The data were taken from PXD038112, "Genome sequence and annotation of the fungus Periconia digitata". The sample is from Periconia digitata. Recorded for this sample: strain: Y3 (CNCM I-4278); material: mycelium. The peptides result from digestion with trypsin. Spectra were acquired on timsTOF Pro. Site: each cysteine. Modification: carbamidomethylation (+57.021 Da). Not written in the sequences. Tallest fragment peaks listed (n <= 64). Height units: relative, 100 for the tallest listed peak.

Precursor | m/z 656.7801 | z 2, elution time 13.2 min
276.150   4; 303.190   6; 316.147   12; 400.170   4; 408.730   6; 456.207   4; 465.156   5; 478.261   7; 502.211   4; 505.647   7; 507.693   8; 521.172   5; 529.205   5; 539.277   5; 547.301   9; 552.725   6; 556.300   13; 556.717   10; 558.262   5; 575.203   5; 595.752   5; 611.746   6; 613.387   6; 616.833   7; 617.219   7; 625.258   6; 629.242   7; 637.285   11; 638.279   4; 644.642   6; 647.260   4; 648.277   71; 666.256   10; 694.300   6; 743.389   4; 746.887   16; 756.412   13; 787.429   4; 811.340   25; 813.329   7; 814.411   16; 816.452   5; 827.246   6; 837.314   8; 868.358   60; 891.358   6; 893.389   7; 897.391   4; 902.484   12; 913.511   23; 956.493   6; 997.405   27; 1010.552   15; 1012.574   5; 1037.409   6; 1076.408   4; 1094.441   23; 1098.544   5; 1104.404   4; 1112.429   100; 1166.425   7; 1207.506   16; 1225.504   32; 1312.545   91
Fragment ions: 276.150 is y_2 | 316.147 is b_3 | 465.156 is int(DEGY) | 502.211 is b_5 | 556.717 is y_10^2 | 647.260 is b_6-18 | 648.277 is y_6 | 811.340 is y_7 | 837.314 is b_8 | 868.358 is y_8 | 997.405 is y_9 | 1037.409 is b_10 | 1112.429 is y_10 | 1166.425 is b_11 | 1207.506 is y_11-18 | 1225.504 is y_11 | 1312.545 is p
Best candidate: SLDEGYGDEAEK (99%)
Modifications: none | Backbone bonds with an ion: 9 of 11 | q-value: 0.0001 | Protein's organism: Periconia digitata | Observed mass: 1311.546 Da | Stretches of unproven order: G7-D8, E9-A10